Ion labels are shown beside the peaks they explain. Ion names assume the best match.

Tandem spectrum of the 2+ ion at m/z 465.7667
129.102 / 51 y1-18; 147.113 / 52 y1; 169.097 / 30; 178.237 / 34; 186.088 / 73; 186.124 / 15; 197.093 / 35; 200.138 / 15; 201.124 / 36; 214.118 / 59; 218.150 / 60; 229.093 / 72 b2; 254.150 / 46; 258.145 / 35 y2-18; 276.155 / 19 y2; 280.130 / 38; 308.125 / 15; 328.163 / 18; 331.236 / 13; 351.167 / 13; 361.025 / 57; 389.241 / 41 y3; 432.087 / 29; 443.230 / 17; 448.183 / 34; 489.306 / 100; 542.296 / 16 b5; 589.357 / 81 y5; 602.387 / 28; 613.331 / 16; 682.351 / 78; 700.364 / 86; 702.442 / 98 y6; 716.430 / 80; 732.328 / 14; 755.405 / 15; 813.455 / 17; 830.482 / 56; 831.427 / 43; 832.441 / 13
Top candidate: [Carbamyl]-GQISLLEK
Match confidence: probable, 85%
Molecular formula: C40H71N11O14 | Share of listed intensity explained: 28% | Source protein: Endoplasmic reticulum transmembrane protein (LOC113502117, A0A7E5WF20) | Protein positions: 168-175 | Organism: Trichoplusia ni | Precursor neutral mass: 929.519 Da

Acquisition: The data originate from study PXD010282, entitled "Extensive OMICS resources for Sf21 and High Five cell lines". The study's record names Spodoptera frugiperda and Trichoplusia ni. The sample: strain: High Five; material: cells; extract: tryptic peptides, high pH reversed-phase prefractionated; method: MaxQuant Andromeda peak list, HCD FTMS. Enzyme used for proteolysis: trypsin. These are deconvoluted peaks, so an ion of higher charge, the precursor included, can appear at its 1+ m/z.